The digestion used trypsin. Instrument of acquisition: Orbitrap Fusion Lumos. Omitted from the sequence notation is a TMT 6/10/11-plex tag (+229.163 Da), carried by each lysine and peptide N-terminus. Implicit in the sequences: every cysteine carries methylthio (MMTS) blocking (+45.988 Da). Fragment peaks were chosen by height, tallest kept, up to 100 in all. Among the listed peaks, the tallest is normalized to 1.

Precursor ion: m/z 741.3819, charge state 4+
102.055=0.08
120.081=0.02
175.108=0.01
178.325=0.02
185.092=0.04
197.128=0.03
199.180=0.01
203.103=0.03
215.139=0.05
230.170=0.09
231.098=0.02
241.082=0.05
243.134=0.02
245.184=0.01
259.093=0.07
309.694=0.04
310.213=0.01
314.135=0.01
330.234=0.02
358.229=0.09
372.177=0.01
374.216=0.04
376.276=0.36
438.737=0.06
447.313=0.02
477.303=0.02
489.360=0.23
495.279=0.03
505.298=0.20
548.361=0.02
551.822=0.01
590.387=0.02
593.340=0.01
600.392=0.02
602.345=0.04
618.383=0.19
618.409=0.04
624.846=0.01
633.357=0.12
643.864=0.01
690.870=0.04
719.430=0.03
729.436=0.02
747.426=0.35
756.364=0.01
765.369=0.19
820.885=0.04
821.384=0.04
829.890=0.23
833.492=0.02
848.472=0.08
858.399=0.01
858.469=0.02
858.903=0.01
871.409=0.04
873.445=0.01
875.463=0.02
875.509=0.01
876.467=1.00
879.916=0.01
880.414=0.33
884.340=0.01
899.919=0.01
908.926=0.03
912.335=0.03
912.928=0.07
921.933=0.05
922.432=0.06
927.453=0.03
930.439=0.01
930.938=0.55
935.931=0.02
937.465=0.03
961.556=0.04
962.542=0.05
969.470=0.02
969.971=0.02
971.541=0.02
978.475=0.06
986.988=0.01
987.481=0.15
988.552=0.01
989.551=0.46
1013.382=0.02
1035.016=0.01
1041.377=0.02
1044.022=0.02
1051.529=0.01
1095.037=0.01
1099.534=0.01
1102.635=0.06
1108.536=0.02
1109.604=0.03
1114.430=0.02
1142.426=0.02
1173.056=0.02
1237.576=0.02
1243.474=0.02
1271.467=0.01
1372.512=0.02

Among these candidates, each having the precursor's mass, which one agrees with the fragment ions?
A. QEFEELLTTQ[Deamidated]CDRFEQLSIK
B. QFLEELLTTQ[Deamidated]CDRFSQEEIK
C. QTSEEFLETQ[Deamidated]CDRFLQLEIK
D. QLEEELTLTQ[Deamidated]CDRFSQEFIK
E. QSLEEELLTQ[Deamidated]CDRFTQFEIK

Candidate B. Series b and y, matched ions: 5 for A, 26 for B, 7 for C, 7 for D and 8 for E.

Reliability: very strong, 99%
Matched peaks:
y1: 376.276
y2: 489.360
y2++: 245.184
y3: 618.409
y5: 875.509
y6: 962.542
y7: 1109.604
y8++: 633.357
y9++: 690.870
y10++: 765.369
y11++: 829.890
y12++: 880.414
y13++: 930.938
y14++: 987.481
y15++: 1044.022
b1: 358.229
b2: 505.298
b3: 618.383
b4: 747.426
b5: 876.467
b6: 989.551
b7: 1102.635
b13++: 927.453
b16++: 1108.536
b17++: 1173.056
b18++: 1237.576
y3-H2O: 600.392
y4-H2O: 729.436
y8-NH3++: 624.846
y10-H2O++: 756.364
y11-H2O++: 820.885
y11-NH3++: 821.384
y12-H2O++: 871.409
y13-H2O++: 921.933
y13-NH3++: 922.432
y14-H2O++: 978.475
y15-H2O++: 1035.016
b6-H2O: 971.541
b16-H2O++: 1099.534
a1: 330.234
a2: 477.303
a3: 590.387
a4: 719.430
a5: 848.472
a6: 961.556
internal TT-CO: 175.108
internal TT-H2O: 185.092
internal LT-H2O: 197.128
internal TT: 203.103
internal LT: 215.139
internal TQ[Deamidated]: 231.098
internal EE-H2O: 241.082
internal LE: 243.134
internal EE: 259.093
internal LEE: 372.177
imm(E): 102.055
imm(F): 120.081
tag ion: 230.170